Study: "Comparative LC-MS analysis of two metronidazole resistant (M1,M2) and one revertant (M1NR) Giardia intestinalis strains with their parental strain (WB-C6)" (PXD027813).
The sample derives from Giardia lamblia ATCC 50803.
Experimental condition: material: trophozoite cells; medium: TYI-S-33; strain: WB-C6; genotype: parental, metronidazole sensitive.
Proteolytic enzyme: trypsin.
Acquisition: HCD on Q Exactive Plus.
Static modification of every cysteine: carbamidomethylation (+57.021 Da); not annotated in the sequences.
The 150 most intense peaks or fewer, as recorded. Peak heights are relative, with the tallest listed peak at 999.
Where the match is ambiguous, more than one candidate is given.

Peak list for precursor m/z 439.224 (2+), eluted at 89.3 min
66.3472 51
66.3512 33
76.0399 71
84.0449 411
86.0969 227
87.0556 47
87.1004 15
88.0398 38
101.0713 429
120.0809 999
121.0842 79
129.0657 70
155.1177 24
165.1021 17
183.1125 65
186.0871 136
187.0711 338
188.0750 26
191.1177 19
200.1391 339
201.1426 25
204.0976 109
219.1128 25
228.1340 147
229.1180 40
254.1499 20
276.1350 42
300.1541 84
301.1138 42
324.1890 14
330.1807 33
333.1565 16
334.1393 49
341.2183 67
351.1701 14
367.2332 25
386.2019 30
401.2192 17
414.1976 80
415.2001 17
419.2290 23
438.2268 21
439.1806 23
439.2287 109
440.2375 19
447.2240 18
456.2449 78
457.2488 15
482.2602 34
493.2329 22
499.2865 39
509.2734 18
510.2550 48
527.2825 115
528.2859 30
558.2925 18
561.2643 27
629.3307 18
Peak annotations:
y1+	76.0399
imm Q-NH3	84.0449
imm L/I	86.0969
a1+	87.0556
imm L/I iso1	87.1004
imm D	88.0398
imm Q	101.0713
imm F	120.0809
imm F iso1	121.0842
y2-H2O+	186.0871
y2-NH3+	187.0711
y2-NH3+ iso1	188.0750
int AF-CO	191.1177
a2+	200.1391
a2+ iso1	201.1426
y2+	204.0976
int AF	219.1128
b2+	228.1340
int LD	229.1180
int FQ	276.1350
int LDA	300.1541
b3-NH3+	324.1890
y3-H2O+	333.1565
y3-NH3+	334.1393
b3+	341.2183
y3+	351.1701
int LDAF	447.2240
b4+	456.2449
b4+ iso1	457.2488
a5+	499.2865
b5-H2O+	509.2734
b5-NH3+	510.2550
b5+	527.2825
b5+ iso1	528.2859
Best candidate: NLLDAFQG (prob. 0.99)
Chemical formula: C39H60N10O13
Theoretical neutral mass: 876.4341 Da
Explained intensity: 83%
Bond coverage: 6 of 7
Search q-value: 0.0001
Taxon: Giardia intestinalis
Precursor neutral mass: 876.433 Da